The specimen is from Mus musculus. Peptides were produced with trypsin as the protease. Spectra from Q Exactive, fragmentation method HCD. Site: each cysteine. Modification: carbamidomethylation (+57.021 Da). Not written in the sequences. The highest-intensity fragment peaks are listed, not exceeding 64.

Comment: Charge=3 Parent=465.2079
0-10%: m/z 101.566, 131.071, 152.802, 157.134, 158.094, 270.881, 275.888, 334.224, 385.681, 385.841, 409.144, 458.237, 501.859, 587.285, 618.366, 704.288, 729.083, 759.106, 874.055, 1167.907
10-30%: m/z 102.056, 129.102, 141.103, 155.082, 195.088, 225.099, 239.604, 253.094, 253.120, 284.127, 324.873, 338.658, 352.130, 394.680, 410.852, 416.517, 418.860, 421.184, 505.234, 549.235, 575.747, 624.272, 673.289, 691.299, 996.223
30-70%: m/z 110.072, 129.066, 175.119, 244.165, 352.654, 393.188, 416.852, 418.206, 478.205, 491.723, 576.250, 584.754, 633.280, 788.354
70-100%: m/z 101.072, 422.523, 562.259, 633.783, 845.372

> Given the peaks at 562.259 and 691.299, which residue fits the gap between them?
The interval measures 129.040 and matches glutamate (E), residue mass 129.043.

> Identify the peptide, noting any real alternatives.
GAPADHGPEGSGGER [0.99]

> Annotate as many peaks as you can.
- 422.52: y13 3+
- 562.26: y6
- 101.07: a2
- 633.78: y13 2+ 13C
- 845.37: y9
- 788.35: y8
- 110.07: immonium H
- 478.21: PADHG internal
- 633.28: y13 2+
- 175.12: y1
- 584.75: y12 2+
- 129.07: b2
- 418.21: y4
- 491.72: y10 2+
- 102.06: immonium E
- 253.09: DH internal
- 505.23: y5
- 155.08: GP internal
- 691.30: y7
- 284.13: PAD internal
- 575.75: y12-H2O 2+
- 225.10: DH-CO internal
- 421.18: PADH internal
- 673.29: y7-H2O
- 549.24: b6
- 195.09: HG internal
- 394.68: y8 2+
- 624.27: y13-H2O 2+
- 253.12: y5 2+
- 385.68: y8-H2O 2+
- 158.09: y1-NH3